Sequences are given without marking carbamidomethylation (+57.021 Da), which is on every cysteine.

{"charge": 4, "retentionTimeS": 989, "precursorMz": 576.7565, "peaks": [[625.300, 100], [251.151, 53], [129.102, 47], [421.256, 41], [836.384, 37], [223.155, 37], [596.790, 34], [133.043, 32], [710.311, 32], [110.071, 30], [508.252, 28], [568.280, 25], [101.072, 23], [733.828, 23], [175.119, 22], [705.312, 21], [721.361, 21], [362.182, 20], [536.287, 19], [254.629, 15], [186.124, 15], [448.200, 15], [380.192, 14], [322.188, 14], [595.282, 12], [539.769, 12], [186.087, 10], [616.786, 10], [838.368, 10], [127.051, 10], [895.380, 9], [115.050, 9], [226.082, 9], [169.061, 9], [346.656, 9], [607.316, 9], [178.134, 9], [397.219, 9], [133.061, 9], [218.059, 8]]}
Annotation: [(175.119, "y1 +R"), (322.188, "y2 +F"), (421.256, "y3 +V"), (536.287, "y4 +D"), (607.316, "y5 +A"), (721.361, "y6 +N"), (836.384, "y7 +D"), (539.769, "y10^2 +GGK"), (568.280, "y11^2 +G"), (596.790, "y12^2 +G"), (625.300, "y13^2 +G"), (705.312, "y14^2 +C"), (733.828, "y15^2 +G"), (251.151, "b2 +HI"), (380.192, "b3 +E"), (508.252, "b4 +Q"), (254.629, "b4^2"), (595.282, "b5 +S"), (710.311, "b6 +D"), (838.368, "b7 +Q"), (895.380, "b8 +G"), (448.200, "b8^2"), (616.786, "y13-17^2"), (362.182, "b3-18"), (346.656, "b6-18^2"), (223.155, "a2"), (115.050, "int(GG)"), (186.087, "int(QG)"), (186.124, "int(GK)"), (218.059, "int(GC)"), (101.072, "imm Q"), (110.071, "imm H"), (133.043, "imm C(cam)")]
Proposed peptides: {"HIEQSDQGCGGGGGKDNADVFR": "99%"}
Chemical formula: C92H142N32O36S
Theoretical neutral mass: 2302.9985 Da
Precursor error: -0.7 ppm
Bonds covered: 18 of 21
Protein match: Complement C5 isoform X1 (c5, A0A1S3PRG9)
Protein's organism: Salmo salar
Precursor neutral mass: 2302.997 Da

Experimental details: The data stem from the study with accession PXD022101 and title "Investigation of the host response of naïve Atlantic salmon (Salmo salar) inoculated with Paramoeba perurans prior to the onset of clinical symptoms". Sampled organism(s): Salmo salar. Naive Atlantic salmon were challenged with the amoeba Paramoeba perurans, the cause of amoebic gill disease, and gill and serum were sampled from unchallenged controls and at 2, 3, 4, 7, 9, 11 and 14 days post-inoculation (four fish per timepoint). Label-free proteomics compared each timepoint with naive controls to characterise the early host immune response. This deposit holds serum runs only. Conditions of this sample: material: blood serum. Enzyme: trypsin. How were the spectra acquired? On Q Exactive, using HCD.